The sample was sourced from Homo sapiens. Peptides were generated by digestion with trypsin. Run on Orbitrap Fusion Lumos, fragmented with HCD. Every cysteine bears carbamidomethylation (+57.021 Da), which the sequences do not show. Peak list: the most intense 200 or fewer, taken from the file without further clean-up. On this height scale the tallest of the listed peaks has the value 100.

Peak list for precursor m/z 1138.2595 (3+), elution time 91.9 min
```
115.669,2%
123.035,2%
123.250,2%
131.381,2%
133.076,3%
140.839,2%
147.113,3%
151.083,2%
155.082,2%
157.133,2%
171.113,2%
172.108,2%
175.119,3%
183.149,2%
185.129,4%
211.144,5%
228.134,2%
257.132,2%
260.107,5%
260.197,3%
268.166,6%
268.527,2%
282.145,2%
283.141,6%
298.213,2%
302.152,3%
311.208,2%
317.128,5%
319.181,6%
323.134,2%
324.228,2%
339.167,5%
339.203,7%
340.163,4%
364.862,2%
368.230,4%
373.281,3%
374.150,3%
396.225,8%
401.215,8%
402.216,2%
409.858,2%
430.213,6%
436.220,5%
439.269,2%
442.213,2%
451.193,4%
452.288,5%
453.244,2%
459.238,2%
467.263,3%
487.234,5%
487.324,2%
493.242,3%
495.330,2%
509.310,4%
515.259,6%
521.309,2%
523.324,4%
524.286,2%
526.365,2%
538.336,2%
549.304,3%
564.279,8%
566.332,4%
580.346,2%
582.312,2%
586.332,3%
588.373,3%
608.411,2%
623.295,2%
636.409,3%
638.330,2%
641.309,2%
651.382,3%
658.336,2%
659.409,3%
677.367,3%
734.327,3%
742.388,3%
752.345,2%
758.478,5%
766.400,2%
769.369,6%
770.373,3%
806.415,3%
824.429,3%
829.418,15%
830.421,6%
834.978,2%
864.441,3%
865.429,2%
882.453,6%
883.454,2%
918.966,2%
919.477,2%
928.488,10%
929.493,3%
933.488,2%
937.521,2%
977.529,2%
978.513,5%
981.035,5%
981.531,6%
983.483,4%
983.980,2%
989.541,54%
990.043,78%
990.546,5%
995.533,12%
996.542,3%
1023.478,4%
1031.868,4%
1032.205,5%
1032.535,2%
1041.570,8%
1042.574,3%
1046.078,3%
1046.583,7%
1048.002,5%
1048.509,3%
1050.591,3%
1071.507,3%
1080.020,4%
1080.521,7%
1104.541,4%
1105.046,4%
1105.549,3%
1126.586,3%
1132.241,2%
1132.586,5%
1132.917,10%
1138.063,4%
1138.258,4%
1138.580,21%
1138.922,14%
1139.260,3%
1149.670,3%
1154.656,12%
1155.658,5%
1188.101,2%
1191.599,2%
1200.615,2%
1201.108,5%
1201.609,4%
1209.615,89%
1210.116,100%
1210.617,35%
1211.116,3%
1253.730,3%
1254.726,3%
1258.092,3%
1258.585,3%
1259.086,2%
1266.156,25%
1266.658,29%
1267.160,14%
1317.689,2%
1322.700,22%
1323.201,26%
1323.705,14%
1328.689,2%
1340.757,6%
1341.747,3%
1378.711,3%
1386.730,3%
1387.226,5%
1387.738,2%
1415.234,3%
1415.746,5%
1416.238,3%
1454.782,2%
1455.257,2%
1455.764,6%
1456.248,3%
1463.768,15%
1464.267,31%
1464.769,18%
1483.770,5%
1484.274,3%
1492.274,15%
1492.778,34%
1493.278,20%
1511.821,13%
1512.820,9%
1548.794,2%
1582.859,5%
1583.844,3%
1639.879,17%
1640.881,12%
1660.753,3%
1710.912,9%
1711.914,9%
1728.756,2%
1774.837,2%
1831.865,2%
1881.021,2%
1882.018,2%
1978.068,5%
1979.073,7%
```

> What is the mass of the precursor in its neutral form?
Result 3411.757 Da; calc: (m/z − 1.00728) × 3.

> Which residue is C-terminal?
K, that is, lysine.

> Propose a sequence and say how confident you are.
#1 LGMQGPGQLIPLIEETTSTECRQDVATNLLK (strong, 90%)

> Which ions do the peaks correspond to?
147.113 (y1), 171.113 (b2), 260.197 (y2), 283.141 (int(QGP)), 302.152 (b3), 317.128 (int(GMQ)), 324.228 (int(LIP)), 340.163 (int(QGPG)), 373.281 (y3), 374.150 (int(GMQG)), 396.225 (int(PGQL)), 402.216 (a4), 430.213 (b4), 452.288 (int(QLIP)), 459.238 (a5), 487.234 (b5), 487.324 (y4), 509.310 (int(PGQLI)), 582.312 (int(PLIEE)), 588.373 (y5), 623.295 (b7-H2O), 641.309 (b7), 659.409 (y6), 752.345 (b8-NH3), 758.478 (y7), 769.369 (b8), 770.373 (b8 iso1), 864.441 (b9-H2O), 865.429 (b9-NH3), 882.453 (b9), 883.454 (b9 iso1), 918.966 (y16^2+), 977.529 (b10-H2O), 978.513 (b10-NH3), 983.483 (y17^2+), 983.980 (y17^2+ iso1), 995.533 (b10), 996.542 (b10 iso1), 1048.002 (y18^2+), 1048.509 (y18^2+ iso1), 1104.541 (y19^2+), 1105.046 (y19^2+ iso1), 1105.549 (y19^2+ iso2), 1132.241 (prec-H2O^3+), 1132.586 (prec-NH3^3+), 1132.917 (prec-NH3^3+ iso1), 1138.258 (prec^3+), 1200.615 (y21-H2O^2+), 1201.108 (y21-NH3^2+), 1201.609 (y21-NH3^2+ iso1), 1209.615 (y21^2+), 1210.116 (y21^2+ iso1), 1210.617 (y21^2+ iso2), 1211.116 (y21^2+ iso3), 1266.156 (y22^2+), 1266.658 (y22^2+ iso1), 1267.160 (y22^2+ iso2), 1317.689 (y11), 1322.700 (y23^2+), 1323.201 (y23^2+ iso1), 1323.705 (y23^2+ iso2), 1386.730 (y24^2+), 1387.226 (y24^2+ iso1), 1387.738 (y24^2+ iso2), 1415.234 (y25^2+), 1415.746 (y25^2+ iso1), 1416.238 (y25^2+ iso2), 1455.257 (y26-NH3^2+), 1455.764 (y26-NH3^2+ iso1), 1463.768 (y26^2+), 1464.267 (y26^2+ iso1), 1464.769 (y26^2+ iso2), 1483.770 (y27-NH3^2+), 1484.274 (y27-NH3^2+ iso1), 1492.274 (y27^2+), 1492.778 (y27^2+ iso1), 1493.278 (y27^2+ iso2)

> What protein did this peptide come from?
Ras GTPase-activating protein 4 (RASA4, O43374), residues 282 to 312 (not unique: other genes encoding it, 1).

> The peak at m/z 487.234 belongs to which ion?
For m/z 487.234, the assignment is b5: the first 5 residues (LGMQG), charge 1+.